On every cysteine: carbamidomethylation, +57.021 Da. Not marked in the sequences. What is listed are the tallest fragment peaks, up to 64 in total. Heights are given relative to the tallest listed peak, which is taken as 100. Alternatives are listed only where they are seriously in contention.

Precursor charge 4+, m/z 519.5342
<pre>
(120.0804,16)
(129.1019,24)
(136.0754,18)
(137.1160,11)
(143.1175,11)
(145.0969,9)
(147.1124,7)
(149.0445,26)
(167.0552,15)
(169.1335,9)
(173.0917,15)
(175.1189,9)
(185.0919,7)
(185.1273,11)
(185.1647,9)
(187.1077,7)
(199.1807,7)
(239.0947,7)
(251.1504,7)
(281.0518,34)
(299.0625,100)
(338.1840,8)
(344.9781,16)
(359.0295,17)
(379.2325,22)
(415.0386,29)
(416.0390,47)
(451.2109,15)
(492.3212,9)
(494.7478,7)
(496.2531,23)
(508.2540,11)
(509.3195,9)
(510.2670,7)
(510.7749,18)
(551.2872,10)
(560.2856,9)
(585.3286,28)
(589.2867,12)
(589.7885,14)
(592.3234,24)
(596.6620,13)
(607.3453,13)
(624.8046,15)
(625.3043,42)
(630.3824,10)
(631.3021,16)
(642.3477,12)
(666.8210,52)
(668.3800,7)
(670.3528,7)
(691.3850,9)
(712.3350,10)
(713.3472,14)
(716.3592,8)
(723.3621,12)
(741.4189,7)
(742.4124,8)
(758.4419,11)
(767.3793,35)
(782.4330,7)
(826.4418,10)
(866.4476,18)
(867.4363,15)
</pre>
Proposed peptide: no confident match

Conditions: Sample: Homo sapiens. The study asks how the stress granule nucleator G3BP1 partitions mRNAs and proteins under arsenite-induced oxidative stress in prostate cancer PC-3 cells. For proteomics, APEX proximity labelling compared heavy SILAC cells expressing APEX-G3BP1 with light SILAC cells expressing empty APEX vector, with or without arsenite. Biotinylated proteins were pulled down with streptavidin and the light and heavy samples were mixed per run. Experimental condition: strain: PC-3; material: cells; extract: streptavidin pull-down of APEX-biotinylated proteins; silac mix: light empty-vector APEX control and heavy APEX-G3BP1. Enzymatic digestion was performed using trypsin. MS2 spectra: HCD, acquired on Orbitrap Fusion Lumos.